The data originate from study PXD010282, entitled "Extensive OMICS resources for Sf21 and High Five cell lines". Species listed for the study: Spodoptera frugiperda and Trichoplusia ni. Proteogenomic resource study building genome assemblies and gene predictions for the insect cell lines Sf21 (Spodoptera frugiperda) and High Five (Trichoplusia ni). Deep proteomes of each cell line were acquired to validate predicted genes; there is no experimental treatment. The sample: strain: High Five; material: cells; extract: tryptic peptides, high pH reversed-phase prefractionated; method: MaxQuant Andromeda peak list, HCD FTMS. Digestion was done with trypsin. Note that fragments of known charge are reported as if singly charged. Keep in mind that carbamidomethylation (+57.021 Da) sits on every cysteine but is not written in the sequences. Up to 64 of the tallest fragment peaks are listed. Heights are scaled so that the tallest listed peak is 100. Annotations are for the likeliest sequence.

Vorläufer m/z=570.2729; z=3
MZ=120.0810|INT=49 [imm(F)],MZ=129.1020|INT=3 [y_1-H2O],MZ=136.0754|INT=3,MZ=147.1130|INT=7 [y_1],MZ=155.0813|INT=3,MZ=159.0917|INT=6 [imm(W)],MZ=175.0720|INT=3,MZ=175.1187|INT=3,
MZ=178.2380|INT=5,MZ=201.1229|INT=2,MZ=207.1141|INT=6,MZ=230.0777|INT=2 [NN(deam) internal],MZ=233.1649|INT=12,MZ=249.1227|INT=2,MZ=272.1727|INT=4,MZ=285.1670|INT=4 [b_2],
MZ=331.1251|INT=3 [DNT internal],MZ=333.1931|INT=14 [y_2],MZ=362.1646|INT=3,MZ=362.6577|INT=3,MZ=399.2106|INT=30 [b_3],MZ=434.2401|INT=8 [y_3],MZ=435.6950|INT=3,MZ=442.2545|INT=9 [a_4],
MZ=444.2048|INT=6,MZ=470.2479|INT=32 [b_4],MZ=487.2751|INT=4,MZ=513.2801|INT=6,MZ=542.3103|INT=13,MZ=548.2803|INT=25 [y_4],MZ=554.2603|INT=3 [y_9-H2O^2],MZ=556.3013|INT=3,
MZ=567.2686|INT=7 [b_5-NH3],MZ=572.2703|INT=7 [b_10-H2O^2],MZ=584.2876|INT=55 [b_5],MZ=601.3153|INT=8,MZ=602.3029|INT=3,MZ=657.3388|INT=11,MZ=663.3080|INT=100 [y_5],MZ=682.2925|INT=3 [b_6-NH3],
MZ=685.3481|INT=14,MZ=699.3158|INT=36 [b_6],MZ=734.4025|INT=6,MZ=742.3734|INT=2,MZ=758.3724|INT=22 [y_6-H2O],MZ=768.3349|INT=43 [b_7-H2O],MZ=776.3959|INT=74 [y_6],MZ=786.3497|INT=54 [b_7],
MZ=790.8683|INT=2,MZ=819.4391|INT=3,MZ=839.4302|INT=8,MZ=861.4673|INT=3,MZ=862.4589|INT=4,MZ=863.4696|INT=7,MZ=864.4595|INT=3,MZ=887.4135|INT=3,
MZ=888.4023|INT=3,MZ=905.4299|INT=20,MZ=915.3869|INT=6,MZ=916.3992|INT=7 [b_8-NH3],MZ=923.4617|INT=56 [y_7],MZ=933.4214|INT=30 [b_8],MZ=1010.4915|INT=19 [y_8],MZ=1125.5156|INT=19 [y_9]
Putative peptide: RQNANN(deam)SFIDNTWK 99%
Formula: C73H109N23O25
Calculated monoisotopic mass: 1707.7965 Da
Intensity explained: 79%
Bond coverage: 12 of 13
Taxon: Trichoplusia ni
Observed mass: 1707.797 Da
Residues the ladder does not order: R1-Q2